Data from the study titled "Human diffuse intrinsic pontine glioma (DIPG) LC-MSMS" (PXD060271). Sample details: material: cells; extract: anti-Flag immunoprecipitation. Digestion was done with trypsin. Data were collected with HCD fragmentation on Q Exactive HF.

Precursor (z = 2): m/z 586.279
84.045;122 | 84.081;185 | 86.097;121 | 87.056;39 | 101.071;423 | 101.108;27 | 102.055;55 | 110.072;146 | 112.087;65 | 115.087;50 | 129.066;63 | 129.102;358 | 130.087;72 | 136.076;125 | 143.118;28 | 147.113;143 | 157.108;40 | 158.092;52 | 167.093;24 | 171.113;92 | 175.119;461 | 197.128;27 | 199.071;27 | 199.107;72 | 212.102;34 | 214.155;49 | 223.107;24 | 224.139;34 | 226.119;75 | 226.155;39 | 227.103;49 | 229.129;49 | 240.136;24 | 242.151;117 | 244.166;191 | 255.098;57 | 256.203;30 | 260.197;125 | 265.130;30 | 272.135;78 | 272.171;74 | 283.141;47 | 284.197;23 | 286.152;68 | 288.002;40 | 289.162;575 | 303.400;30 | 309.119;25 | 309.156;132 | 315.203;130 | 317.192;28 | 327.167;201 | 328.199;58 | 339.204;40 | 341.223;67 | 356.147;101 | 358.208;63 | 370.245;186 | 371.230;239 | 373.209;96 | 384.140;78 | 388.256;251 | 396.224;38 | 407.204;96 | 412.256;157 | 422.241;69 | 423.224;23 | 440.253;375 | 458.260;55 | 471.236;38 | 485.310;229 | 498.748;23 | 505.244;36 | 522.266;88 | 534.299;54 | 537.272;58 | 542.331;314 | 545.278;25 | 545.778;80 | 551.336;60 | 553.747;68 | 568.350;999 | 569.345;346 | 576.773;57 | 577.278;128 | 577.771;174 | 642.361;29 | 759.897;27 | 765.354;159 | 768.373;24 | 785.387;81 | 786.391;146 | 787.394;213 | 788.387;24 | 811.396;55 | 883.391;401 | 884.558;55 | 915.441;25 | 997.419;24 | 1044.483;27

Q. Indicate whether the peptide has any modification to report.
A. Nope.

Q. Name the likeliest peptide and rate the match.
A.
- YSRPYTDNR: 0.95

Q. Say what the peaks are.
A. 175.119 = y1; 289.162 = y2; 505.244 = y4; 765.354 = y6; 407.204 = b3; 768.373 = b6; 883.391 = b7; 157.108 = y1-H2O; 158.092 = y1-NH3; 272.135 = y2-NH3; 223.107 = a2; 577.278 = p-H2O++; 577.771 = p-NH3++; 87.056 = imm. N; 112.087 = imm. R-NH3; 136.076 = imm. Y

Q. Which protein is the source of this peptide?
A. Histone-lysine N-methyltransferase SETD2 (SETD2, Q9BYW2), residues 446 to 454.

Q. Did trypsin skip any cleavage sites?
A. None were missed.

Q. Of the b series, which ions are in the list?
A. b3, b6 and b7.

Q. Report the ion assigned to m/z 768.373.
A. Assignment for m/z 768.373: b6, i.e. the first 6 residues (YSRPYT), charge 1+.